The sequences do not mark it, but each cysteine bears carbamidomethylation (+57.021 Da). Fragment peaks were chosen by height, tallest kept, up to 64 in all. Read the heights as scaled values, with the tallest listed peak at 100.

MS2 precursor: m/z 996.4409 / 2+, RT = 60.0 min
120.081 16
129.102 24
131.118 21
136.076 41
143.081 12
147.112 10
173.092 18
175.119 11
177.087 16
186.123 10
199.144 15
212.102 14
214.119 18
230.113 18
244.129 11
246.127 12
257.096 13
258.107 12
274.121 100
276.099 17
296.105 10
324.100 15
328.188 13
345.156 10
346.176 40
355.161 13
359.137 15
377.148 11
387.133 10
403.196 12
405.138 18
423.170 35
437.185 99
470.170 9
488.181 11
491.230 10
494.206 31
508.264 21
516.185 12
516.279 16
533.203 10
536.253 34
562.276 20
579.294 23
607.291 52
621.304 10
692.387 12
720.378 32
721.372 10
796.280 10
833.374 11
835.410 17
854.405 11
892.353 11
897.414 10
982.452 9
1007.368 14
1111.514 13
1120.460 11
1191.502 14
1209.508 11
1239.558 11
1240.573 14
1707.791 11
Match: LCYVALDFEQEM[Oxidation]QTAAS
Estimated confidence: 99%
Modifications: oxidation on M12 | Elemental formula: C85H130N20O31S2 | Theoretical neutral mass: 1990.8652 Da | Precursor error: +1.0 ppm | Matched intensity: 50% | Bonds covered: 9 of 16 | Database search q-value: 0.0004 | Precursor neutral mass: 1990.867 Da | Peptide ends: one end was not made by the enzyme
Identified fragments:
120.081 16 Imm-F
129.102 24 n/a
131.118 21 n/a
136.076 41 Imm-Y
143.081 12 n/a
147.112 10 n/a
173.092 18 n/a
175.119 11 n/a
177.087 16 y2
186.123 10 n/a
199.144 15 n/a
212.102 14 n/a
214.119 18 n/a
230.113 18 y3-H2O
244.129 11 int. TAA
246.127 12 a2
257.096 13 n/a
258.107 12 n/a
274.121 100 b2
276.099 17 n/a
296.105 10 n/a
324.100 15 n/a
328.188 13 n/a
345.156 10 n/a
346.176 40 n/a
355.161 13 n/a
359.137 15 int. M[Oxidation]QT-H2O
377.148 11 int. M[Oxidation]QT
387.133 10 n/a
403.196 12 n/a
405.138 18 n/a
423.170 35 int. CYV
437.185 99 b3
470.170 9 n/a
488.181 11 n/a
491.230 10 n/a
494.206 31 int. CYVA
508.264 21 n/a
516.185 12 n/a
516.279 16 n/a
533.203 10 int. QEM[Oxidation]Q
536.253 34 b4
562.276 20 n/a
579.294 23 a5
607.291 52 b5
621.304 10 n/a
692.387 12 n/a
720.378 32 b6
721.372 10 n/a
796.280 10 n/a
833.374 11 n/a
835.410 17 b7
854.405 11 n/a
892.353 11 n/a
897.414 10 n/a
982.452 9 n/a
1007.368 14 n/a
1111.514 13 b9
1120.460 11 n/a
1191.502 14 n/a
1209.508 11 n/a
1239.558 11 b10
1240.573 14 n/a
1707.791 11 n/a

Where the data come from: Proteolysis was carried out with trypsin. The data were collected using HCD fragmentation.